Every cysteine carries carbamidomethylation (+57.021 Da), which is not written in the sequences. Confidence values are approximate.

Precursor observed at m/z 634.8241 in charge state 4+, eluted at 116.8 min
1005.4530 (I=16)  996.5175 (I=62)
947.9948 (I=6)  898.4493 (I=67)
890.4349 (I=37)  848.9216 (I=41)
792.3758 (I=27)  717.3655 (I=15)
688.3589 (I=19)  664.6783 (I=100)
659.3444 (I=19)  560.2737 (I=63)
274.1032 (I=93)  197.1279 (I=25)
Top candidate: SGELSAPVVIGRDHLDSGSVSSPNR - almost certain
Molecular formula: C105H174N34O39
Intensity explained: 100%
Neutral mass: 2535.267 Da
Matched peaks:
m/z 197.1279: PV internal
m/z 274.1032: b3+
m/z 560.2737: y5+
m/z 659.3444: y6+
m/z 664.6783: y19+++
m/z 688.3589: y20+++
m/z 717.3655: y21+++
m/z 792.3758: y15++
m/z 848.9216: y16++
m/z 890.4349: y9+
m/z 898.4493: y17++
m/z 947.9948: y18++
m/z 996.5175: y19++
m/z 1005.4530: y10+

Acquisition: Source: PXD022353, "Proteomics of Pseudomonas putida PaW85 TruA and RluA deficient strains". Sample species: Pseudomonas putida KT2440. Sample conditions: strain: PaW85 (KT2440 isogenic); material: whole cells; genotype: rluA deletion; medium: M9 glucose + casamino acids; time: mid-log phase. Digestion protease: trypsin. Instrument | LTQ Orbitrap XL.